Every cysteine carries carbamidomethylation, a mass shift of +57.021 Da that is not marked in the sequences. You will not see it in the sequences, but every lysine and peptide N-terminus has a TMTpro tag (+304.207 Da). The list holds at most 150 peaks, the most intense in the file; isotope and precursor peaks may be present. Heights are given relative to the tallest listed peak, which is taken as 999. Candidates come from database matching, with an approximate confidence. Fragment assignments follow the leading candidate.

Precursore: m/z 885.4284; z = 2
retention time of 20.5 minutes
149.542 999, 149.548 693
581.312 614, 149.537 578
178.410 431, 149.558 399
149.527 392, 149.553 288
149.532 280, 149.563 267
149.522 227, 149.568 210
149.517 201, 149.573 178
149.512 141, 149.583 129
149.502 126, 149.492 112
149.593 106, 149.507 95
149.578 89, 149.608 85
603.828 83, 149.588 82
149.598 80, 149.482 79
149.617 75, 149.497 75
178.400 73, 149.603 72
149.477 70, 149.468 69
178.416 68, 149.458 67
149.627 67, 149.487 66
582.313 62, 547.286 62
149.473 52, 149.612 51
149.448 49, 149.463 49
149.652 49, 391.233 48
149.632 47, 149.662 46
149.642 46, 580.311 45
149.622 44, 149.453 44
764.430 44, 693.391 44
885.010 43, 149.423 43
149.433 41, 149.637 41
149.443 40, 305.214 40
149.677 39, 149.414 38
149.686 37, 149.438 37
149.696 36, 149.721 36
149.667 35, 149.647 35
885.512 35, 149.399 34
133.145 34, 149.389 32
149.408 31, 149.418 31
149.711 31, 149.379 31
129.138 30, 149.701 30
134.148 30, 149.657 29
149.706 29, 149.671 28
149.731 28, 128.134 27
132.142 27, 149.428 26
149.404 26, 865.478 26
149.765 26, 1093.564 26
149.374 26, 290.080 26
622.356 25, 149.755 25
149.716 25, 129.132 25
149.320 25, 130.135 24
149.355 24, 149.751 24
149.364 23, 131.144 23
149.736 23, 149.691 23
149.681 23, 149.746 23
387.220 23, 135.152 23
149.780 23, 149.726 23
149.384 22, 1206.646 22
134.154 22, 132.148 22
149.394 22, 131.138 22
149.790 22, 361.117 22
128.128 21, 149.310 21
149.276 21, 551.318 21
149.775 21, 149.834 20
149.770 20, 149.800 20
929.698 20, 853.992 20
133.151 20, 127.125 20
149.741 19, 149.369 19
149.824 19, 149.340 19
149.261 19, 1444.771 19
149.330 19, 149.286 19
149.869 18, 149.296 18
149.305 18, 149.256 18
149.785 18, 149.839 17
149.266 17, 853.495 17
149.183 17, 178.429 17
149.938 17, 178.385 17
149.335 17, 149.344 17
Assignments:
m/z 551.318: b2
m/z 622.356: b3
m/z 693.391: b4
m/z 764.430: b5
m/z 865.478: b6
m/z 1093.564: b8
m/z 1206.646: b9
m/z 305.214: whole tag
m/z 127.125: reporter ion
m/z 128.128: reporter ion
m/z 128.134: reporter ion
m/z 129.132: reporter ion
m/z 129.138: reporter ion
m/z 130.135: reporter ion
m/z 131.138: reporter ion
m/z 131.144: reporter ion
m/z 132.142: reporter ion
m/z 132.148: reporter ion
m/z 133.145: reporter ion
m/z 133.151: reporter ion
m/z 134.148: reporter ion
m/z 134.154: reporter ion
m/z 135.152: reporter ion
Matches:
  M[+15.9949]VAAATNNLCEAAN (0.50)
Observed mass: 1768.842 Da

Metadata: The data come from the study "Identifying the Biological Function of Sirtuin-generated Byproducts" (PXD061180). Sample source (organism): Homo sapiens. The sample: strain: HCT116; material: cell lysate; extract: soluble fraction after 48-58 °C heat gradient; multiplexed treatments: water control, O-acetyl-ADP-ribose, ADP-ribose, nicotinamide, NAD, AMP (1 mM each). Digestion: trypsin. Run on Orbitrap Fusion Lumos, fragmented with HCD.